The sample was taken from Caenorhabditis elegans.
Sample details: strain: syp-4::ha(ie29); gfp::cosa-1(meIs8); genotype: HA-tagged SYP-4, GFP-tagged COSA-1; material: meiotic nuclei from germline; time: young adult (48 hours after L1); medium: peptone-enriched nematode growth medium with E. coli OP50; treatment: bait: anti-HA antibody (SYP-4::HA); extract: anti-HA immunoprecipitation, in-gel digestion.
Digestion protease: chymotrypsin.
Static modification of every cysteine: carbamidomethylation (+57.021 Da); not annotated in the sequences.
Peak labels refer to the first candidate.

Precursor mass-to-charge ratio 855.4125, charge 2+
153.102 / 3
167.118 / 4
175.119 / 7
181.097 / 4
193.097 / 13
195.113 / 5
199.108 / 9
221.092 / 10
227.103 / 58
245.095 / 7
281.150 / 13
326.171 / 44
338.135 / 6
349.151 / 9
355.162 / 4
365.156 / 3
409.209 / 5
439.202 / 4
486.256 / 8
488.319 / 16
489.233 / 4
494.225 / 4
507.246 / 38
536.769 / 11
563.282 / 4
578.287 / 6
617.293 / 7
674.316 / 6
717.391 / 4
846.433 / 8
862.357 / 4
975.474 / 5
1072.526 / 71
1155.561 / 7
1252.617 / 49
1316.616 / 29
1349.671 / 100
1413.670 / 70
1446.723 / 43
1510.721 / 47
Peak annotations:
175.119,y1 +R
488.319,y4 +SLI
717.391,y6 +ND
846.433,y7 +E
975.474,y8 +E
1072.526,y9 +P
536.769,y9++
1316.616,y11 +PM[Oxidation]
1413.670,y12 +P
1510.721,y13 +P
1155.561,y10-CH4SO
1252.617,y11-CH4SO
1349.671,y12-CH4SO
1446.723,y13-CH4SO
439.202,internal-PPPM[Oxidation]
Peptide: AQPPPM[Oxidation]PEENDSLIR
Reliability: near certain
Mods: oxidation on M6 | Theoretical neutral mass: 1708.8090 Da | Share of listed intensity explained: 63% | Cleavages seen: 9 of 14 | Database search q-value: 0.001 | Source protein: Pleiotropic regulator 1 (plrg-1, G5EEL2) | Location: 52-66 | Protein's organism: Caenorhabditis elegans